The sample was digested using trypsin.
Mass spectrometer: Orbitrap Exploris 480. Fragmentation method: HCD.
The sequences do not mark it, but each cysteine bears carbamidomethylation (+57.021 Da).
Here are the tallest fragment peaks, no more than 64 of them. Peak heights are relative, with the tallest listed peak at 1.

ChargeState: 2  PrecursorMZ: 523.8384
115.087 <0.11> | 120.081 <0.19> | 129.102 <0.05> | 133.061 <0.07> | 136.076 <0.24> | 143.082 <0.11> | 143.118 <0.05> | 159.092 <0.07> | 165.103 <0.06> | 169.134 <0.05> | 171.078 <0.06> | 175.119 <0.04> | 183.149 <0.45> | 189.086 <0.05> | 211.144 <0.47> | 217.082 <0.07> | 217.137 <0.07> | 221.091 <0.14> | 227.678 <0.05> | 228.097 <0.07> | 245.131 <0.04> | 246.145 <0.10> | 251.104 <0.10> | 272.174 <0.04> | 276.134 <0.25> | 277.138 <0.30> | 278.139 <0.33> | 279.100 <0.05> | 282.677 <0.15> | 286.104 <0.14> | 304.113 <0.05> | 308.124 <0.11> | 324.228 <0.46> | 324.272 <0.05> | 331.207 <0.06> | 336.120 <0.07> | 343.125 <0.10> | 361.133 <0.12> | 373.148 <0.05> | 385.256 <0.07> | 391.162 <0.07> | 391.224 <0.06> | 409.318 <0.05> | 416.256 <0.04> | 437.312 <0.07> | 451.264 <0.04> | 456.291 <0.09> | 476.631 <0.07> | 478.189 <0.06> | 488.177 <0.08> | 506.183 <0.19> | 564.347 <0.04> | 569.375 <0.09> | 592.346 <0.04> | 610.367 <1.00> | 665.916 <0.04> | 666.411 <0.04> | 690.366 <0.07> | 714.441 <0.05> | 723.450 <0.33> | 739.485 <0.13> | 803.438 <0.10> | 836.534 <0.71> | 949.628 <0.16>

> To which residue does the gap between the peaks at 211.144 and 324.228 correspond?
Spacing 113.084 -> leucine or isoleucine (L/I), residue mass 113.084.

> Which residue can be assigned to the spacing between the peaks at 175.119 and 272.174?
The step is 97.055; proline (P) has residue mass 97.053 and matches it.

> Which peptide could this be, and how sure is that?
PLLLPLQPR 0.99

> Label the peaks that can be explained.
ion	m/z
y1	175.119
a2	183.149
b2	211.144
y2	272.174
b3	324.228
a4	409.318
b4	437.312
y5	610.367
y6	723.450
y7	836.534